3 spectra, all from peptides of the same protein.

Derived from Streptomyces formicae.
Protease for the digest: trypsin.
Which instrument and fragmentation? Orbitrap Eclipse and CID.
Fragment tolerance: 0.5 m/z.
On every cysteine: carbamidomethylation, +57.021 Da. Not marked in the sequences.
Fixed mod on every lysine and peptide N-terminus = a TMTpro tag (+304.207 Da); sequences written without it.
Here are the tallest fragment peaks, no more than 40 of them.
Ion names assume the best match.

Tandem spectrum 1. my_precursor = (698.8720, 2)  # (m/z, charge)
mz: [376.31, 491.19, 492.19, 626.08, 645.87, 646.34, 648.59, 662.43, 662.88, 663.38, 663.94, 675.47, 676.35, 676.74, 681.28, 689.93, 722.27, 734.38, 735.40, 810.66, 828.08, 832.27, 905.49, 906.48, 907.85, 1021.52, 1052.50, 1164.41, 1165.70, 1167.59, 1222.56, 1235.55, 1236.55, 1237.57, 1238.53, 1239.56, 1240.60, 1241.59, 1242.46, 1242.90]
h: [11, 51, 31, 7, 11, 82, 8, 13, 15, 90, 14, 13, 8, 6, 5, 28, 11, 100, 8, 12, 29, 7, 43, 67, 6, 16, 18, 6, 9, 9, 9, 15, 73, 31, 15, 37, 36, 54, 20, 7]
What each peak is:
- 734.38: y6
- 906.48: y8
- 1021.52: y9
- 376.31: b1
- 491.19: b2
- 663.38: b4
- 905.49: b6
- 1052.50: b7
- 1165.70: b8
- 1222.56: b9
- 832.27: y7-NH3
- 689.93: prec-H2O++
- 735.40: y6 iso1
Likeliest peptide: ADGDIEFLGR
Match confidence: 99%

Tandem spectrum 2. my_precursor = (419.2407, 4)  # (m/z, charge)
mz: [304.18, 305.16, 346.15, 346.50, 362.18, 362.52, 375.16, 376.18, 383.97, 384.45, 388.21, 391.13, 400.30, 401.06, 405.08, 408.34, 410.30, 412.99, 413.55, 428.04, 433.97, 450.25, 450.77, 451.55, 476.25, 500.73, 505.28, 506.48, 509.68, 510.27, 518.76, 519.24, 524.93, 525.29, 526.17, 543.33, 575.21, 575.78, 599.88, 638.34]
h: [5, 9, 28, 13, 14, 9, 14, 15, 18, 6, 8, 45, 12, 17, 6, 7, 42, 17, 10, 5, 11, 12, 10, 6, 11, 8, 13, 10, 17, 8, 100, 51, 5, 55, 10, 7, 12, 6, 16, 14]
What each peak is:
- 304.18: y2
- 375.16: y3
- 476.25: y4
- 450.25: y8++
- 518.76: y9++
- 575.21: y10++
- 362.18: b1
- 525.29: b2
- 638.34: b3
- 388.21: b4++
- 543.33: b7++
- 599.88: b8++
- 526.17: b2 iso1
Likeliest peptide: GYLHRPGLTAER
Match confidence: 99%

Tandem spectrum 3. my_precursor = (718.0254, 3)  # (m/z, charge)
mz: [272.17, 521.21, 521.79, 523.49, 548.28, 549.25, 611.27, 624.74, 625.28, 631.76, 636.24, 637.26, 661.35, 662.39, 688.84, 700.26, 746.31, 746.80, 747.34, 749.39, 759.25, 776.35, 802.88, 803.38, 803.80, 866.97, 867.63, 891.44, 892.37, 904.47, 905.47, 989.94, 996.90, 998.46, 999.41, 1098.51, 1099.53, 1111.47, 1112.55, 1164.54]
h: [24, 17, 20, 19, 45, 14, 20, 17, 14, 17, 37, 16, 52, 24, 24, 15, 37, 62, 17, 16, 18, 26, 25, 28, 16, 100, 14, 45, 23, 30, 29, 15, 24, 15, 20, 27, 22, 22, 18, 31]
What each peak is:
- 548.28: y4
- 661.35: y5
- 776.35: y6
- 904.47: y7
- 1098.51: y9
- 631.76: y10++
- 866.97: y15++
- 636.24: b3
- 749.39: b4
- 891.44: b6
- 1111.47: b8
- 624.74: b9++
- 688.84: b10++
- 746.80: b11++
- 802.88: b12++
- 989.94: b15++
- 521.21: b2 or y8++
- 759.25: y13++ or y6-NH3
- 549.25: y4 iso1
- 637.26: b3 iso1
- 662.39: y5 iso1
- 892.37: b6 iso1
- 1099.53: y9 iso1
- 1112.55: b8 iso1
Likeliest peptide: DTDLAAYGHQDLPFER
Match confidence: 99%

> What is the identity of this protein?
Siderophore biosynthesis non-ribosomal peptide synthetase modules (KY5_0291, A0A291Q0P4).

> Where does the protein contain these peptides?
DTDLAAYGHQDLPFER (316-331), GYLHRPGLTAER (825-836), ADGDIEFLGR (860-869).

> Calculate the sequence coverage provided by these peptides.
Together they cover 38 out of 1319 residues (3%).